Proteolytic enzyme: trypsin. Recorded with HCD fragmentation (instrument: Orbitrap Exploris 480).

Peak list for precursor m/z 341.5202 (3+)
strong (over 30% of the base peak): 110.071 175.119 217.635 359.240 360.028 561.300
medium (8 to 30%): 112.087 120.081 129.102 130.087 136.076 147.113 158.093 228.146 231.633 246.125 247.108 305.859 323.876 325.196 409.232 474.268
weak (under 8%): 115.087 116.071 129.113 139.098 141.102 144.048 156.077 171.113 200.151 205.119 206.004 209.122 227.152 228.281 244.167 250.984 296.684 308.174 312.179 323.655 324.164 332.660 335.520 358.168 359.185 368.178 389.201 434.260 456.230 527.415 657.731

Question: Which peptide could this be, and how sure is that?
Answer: RAPHSDALR
Match probability: 99%

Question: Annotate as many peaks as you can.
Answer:
- 175.119: y1
- 359.240: y3
- 474.268: y4
- 561.300: y5
- 228.146: b2
- 325.196: b3
- 231.633: b4^2
- 332.660: b6^2
- 368.178: b7^2
- 158.093: y1-NH3
- 389.201: y7-H2O^2
- 308.174: b3-NH3
- 323.655: b6-H2O^2
- 129.113: a1
- 200.151: a2
- 335.520: precursor-H2O^3
- 110.071: immonium H
- 112.087: immonium R-NH3

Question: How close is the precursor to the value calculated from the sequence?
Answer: Theoretical m/z = 341.5212, thus error = -2.9 ppm.